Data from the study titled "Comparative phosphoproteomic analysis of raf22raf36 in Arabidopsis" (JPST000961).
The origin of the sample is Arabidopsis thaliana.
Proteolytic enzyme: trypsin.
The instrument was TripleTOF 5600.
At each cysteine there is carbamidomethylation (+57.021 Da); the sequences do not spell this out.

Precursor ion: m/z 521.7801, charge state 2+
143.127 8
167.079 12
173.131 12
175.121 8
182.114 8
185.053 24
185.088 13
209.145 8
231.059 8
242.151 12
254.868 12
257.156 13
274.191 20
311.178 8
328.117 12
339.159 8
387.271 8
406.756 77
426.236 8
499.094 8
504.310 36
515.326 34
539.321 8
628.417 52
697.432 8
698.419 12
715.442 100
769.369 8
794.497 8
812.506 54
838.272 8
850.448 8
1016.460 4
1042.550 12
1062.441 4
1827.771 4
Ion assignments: y(1)+ 175.121, b(2)+ 231.059, int. LQ 242.151, y(2)-NH3+ 257.156, y(2)+ 274.191, b(3)+ 328.117, y(3)+ 387.271, y(7)++ 406.756, int. PSLQ 426.236, y(4)+ 515.326, int. PSLQI 539.321, y(5)+ 628.417, y(6)-H2O+ 697.432, y(6)-NH3+ 698.419, y(6)+ 715.442, b(7)+ 769.369, y(7)-H2O+ 794.497, y(7)+ 812.506
What it could be:
- DDPSLQIVR [very strong]
PTMs: none
Precursor mass error: +0.2 ppm
Intensity explained: 70%
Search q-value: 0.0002
Source protein: Uncharacterized protein At2g34460, chloroplastic (At2g34460, Q8H124)
Organism: Arabidopsis thaliana
Neutral mass: 1041.546 Da